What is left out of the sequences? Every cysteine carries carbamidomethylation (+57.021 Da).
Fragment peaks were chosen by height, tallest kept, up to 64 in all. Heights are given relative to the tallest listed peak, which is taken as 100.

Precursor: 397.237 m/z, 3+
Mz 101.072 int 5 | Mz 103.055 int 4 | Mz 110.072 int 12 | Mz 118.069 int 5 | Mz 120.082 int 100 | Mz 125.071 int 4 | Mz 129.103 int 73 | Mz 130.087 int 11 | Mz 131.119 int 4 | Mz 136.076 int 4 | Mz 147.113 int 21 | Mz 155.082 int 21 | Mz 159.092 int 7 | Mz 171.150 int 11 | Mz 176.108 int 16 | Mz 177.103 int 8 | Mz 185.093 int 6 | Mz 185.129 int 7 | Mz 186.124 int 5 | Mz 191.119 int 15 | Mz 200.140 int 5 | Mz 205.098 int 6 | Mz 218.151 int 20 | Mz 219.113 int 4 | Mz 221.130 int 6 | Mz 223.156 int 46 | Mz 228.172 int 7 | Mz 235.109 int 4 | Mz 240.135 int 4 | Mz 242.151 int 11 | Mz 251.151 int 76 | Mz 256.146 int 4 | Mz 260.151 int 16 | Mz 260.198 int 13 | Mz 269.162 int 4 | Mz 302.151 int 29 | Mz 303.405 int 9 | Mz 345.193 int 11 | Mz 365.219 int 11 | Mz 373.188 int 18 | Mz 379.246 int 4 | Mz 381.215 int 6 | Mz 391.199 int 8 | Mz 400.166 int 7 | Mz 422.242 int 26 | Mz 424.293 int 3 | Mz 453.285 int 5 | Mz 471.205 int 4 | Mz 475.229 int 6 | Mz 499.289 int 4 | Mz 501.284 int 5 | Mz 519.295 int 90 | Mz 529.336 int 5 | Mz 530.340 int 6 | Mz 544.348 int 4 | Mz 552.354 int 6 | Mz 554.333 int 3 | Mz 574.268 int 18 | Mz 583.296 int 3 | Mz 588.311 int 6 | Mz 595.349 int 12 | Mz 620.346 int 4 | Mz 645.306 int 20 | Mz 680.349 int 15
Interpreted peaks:
147.113,y1 +K
218.151,y2 +A
365.219,y3 +F
422.242,y4 +G
519.295,y5 +P
260.151,y5^2
620.346,y6 +T
228.172,b2 +VK
129.103,y1-H2O
130.087,y1-NH3
200.140,y2-H2O
552.354,b5-H2O
595.349,parent^2
302.151,PGF internal
373.188,PGFA internal
101.072,Imm-Q
120.082,Imm-F
Shortlist:
1. VKIQTTPGFAK: almost certain, 99%
Matched intensity: 50%
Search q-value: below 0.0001

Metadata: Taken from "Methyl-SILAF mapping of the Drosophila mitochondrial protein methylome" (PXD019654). Source species: Drosophila melanogaster. Protein cleavage by trypsin. The spectra were recorded with HCD fragmentation.